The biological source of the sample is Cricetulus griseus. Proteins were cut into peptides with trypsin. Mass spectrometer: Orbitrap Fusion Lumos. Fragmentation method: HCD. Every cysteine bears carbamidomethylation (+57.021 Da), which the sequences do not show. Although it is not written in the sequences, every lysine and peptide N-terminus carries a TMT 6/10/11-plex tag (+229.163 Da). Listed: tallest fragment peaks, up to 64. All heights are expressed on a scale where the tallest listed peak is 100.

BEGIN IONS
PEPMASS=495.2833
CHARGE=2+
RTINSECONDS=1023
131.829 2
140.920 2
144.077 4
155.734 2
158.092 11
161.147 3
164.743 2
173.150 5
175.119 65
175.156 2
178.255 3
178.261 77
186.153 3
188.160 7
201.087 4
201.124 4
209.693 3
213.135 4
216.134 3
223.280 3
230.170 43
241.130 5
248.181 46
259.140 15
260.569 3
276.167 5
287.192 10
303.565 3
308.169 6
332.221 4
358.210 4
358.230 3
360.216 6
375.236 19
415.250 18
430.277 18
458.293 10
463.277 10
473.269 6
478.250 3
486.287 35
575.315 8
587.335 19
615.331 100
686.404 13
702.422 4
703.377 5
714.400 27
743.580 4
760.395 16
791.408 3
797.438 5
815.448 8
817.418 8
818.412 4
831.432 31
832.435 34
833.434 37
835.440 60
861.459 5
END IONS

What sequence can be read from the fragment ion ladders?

Neutral precursor mass: 988.552 Da, from m/z 495.2833 at charge 2+.

Take water plus a proton (19.018) as the start and read the y series from the C-terminus:
y1 175.119: +156.101 = R
y2 276.167: +101.048 = T
y3 375.236: +99.069 = V
y5 575.315: +200.079 = a gap that fits A + E (order open)
y6 703.377: +128.062 = Q
Between the last y ion and the whole peptide (MH+): 286.18 = G with the terminal +229.16

b-ion ladder, read starting at the N-terminus, from a single proton (1.007):
b1 287.192: +286.185 = G with the terminal +229.16
b2 415.250: +128.058 = Q
b3 486.287: +71.037 = A
b4 615.331: +129.044 = E
b5 714.400: +99.069 = V
b6 815.448: +101.048 = T
Gap between the last b ion and the whole peptide (MH+, less water): 156.10 = R

Answer: the peptide is GQAEVTR, with calculated mass 988.550 Da.

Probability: 99%
Annotated peaks: y1-NH3 at 158.092 | y1 at 175.119 | tag ion at 230.170 | y2-NH3 at 259.140 | y2 at 276.167 | b1 at 287.192 | y3-NH3 at 358.210 | y3 at 375.236 | b2 at 415.250 | a3 at 458.293 | b3 at 486.287 | y5 at 575.315 | a4 at 587.335 | b4 at 615.331 | a5 at 686.404 | y6 at 703.377 | b5 at 714.400 | b6-H2O at 797.438 | b6 at 815.448